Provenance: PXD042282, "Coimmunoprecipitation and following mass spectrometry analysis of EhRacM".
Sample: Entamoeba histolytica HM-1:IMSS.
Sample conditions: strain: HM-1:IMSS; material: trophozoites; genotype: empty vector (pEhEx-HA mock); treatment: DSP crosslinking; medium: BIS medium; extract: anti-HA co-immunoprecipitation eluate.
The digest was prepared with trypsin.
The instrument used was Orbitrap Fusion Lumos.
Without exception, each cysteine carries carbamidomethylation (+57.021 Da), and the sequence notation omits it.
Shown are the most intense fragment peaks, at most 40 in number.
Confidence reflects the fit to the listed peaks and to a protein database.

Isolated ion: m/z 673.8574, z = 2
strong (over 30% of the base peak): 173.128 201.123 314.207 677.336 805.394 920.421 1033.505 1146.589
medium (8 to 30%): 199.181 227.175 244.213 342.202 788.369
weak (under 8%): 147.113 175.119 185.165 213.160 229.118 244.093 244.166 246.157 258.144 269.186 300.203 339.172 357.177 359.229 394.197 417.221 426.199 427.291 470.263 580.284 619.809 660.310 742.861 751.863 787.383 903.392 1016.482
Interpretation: TVIIDQPYGNAR
Certainty: 0.99
PTMs: none | Monoisotopic mass: 1345.6990 Da | Matched intensity: 92% | Cleavages seen: 9 of 11 | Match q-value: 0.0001 | Protein: Chaperonin 1 60 kDa (EHI_178570, A0A8U0WP12) | Location: 44-55 | Protein's organism: Entamoeba histolytica | Precursor neutral mass: 1345.700 Da
Peak assignments:
y(1): 175.119
y(2): 246.157
y(4): 417.221
y(5): 580.284
y(6): 677.336
y(6)(2+): 339.172
y(7): 805.394
y(8): 920.421
y(9): 1033.505
y(10): 1146.589
b(2): 201.123
b(3): 314.207
b(4): 427.291
y(6)-NH3: 660.310
y(7)-NH3: 788.369
y(8)-NH3: 903.392
y(9)-NH3: 1016.482
a(2): 173.128
internal VI-CO: 185.165
internal II-CO: 199.181
internal VI: 213.160
internal II: 227.175
internal ID: 229.118
internal DQ: 244.093
internal IID: 342.202
internal IDQ: 357.177
internal IIDQ: 470.263